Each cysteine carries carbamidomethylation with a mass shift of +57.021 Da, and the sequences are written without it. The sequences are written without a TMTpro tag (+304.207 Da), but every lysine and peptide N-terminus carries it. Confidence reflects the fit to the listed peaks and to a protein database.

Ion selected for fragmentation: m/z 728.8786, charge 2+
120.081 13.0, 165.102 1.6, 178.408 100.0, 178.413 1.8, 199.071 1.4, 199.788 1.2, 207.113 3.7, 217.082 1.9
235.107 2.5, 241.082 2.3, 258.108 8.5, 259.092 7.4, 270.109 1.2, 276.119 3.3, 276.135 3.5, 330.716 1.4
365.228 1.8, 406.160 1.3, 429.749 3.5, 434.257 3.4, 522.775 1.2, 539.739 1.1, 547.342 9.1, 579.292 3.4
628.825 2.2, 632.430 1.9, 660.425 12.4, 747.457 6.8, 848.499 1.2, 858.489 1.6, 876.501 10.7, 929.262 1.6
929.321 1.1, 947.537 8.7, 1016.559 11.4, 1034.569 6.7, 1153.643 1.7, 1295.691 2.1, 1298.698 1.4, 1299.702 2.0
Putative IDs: {"ELLSEASFQE": "high"}
PTMs: only the fixed ones
Theoretical neutral mass: 1455.7418 Da
Precursor mass error: +0.6 ppm
Cleavages seen: 8 of 9
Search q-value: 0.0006
Source protein: Glutamate--cysteine ligase regulatory subunit (GCLM, P48507)
Residues: 219-228
Neutral mass: 1455.743 Da
Matched peaks: {"y2": 276.119, "b1": 434.257, "b2": 547.342, "b3": 660.425, "b4": 747.457, "b5": 876.501, "b6": 947.537, "b7": 1034.569, "y2-H2O": 258.108, "y2-NH3": 259.092, "y3-NH3": 406.160, "b5-H2O": 858.489, "b7-H2O": 1016.559, "a3": 632.430, "int(SE-H2O)": 199.071, "int(SF-CO)": 207.113, "int(SE)": 217.082, "int(SF)": 235.107, "int(FQ)": 276.135, "imm F": 120.081}

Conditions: This one is from Homo sapiens. Experimental condition: strain: HCT116; material: cell lysate; extract: soluble fraction after 48-58 °C heat gradient; multiplexed treatments: water control, O-acetyl-ADP-ribose, ADP-ribose, nicotinamide, NAD, AMP (1 mM each). The digesting enzyme was trypsin. Precursors were fragmented using HCD; instrument: Orbitrap Fusion Lumos.